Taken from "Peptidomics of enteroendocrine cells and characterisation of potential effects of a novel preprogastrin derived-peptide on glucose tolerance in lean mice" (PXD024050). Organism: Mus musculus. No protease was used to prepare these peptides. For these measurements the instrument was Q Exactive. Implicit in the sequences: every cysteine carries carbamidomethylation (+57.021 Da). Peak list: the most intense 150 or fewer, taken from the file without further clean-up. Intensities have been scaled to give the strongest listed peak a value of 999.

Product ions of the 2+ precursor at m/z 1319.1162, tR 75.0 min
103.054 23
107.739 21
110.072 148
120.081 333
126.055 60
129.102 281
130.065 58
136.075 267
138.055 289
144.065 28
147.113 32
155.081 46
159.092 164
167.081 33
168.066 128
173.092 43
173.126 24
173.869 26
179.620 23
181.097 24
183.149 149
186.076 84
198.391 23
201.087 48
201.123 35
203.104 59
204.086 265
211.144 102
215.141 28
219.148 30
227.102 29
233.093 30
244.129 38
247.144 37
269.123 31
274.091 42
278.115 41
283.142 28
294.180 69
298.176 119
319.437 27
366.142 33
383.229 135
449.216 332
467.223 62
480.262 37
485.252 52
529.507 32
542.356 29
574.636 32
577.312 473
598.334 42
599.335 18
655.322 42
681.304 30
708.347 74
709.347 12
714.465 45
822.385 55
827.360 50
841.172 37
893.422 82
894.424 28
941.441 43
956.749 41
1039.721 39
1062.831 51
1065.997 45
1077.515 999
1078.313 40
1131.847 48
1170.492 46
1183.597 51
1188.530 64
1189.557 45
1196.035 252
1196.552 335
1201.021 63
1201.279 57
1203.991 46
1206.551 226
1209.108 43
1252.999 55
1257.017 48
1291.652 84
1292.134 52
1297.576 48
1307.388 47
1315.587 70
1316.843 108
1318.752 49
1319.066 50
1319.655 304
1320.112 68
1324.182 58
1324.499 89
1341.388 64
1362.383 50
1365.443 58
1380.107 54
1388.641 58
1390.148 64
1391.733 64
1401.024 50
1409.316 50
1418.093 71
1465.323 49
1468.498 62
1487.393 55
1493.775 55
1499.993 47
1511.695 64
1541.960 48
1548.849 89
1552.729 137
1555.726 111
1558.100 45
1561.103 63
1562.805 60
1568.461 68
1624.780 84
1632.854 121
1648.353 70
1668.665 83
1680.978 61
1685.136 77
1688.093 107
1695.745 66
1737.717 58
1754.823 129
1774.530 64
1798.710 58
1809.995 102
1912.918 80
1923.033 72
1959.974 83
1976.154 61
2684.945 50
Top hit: FVPISGWNGDNMLEPSANMPWFK (fairly high, 90%)
Modifications: none
Elemental formula: C122H173N29O33S2
Calculated monoisotopic mass: 2636.2192 Da
Explained intensity: 30%
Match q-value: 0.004
From protein: Elongation factor 1-alpha 1 (Eef1a1, P10126)
Location: 190-212
Measured neutral mass: 2636.218 Da
Identified fragments: 1077.52 y9, 577.31 y4, 120.08 imm F, 129.10 y1-H2O, 1196.04 y21++, 1206.55 y10, 159.09 imm W, 298.18 int PIS, 893.42 y7, 708.35 y5, 294.18 y2, 1188.53 y10-H2O, 822.39 y6, 1170.49 b11-NH3, 1189.56 y10-NH3, 941.44 b9-NH3, 247.14 b2, 480.26 y3, 147.11 y1, 219.15 a2, 894.42 y7 iso1, 709.35 y5 iso1